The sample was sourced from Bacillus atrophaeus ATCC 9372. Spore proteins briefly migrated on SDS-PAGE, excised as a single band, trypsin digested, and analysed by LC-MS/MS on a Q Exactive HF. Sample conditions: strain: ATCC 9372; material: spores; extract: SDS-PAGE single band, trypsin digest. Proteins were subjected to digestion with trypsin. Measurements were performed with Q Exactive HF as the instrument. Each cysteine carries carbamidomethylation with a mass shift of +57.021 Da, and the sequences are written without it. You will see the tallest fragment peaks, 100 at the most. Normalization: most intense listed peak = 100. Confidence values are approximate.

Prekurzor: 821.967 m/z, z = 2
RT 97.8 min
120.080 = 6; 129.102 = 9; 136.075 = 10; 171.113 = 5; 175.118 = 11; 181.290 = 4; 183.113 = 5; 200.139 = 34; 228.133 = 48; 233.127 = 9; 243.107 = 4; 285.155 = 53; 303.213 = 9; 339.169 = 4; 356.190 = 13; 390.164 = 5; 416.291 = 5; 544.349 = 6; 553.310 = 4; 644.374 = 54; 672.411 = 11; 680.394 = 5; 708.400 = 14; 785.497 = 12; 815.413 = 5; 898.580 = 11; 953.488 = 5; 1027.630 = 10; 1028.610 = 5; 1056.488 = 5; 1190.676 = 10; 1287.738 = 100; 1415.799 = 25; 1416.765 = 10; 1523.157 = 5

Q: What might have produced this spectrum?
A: NLGAPYELLQQIKR
Est. probability: 99%

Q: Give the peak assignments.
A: y10 at 1287.738, y10 2+ at 644.374, b3 at 285.155, b2 at 228.133, a2 at 200.139, y12 at 1415.799, y12 2+ at 708.400, b4 at 356.190, y6 at 785.497, y7 at 898.580, y5 at 672.411, y1 at 175.118, y9 at 1190.676, y8 at 1027.630, Y immonium at 136.075, y2 at 303.213, y4 at 544.349, PYE internal at 390.164, y3 at 416.291, LG internal at 171.113, b4-NH3 at 339.169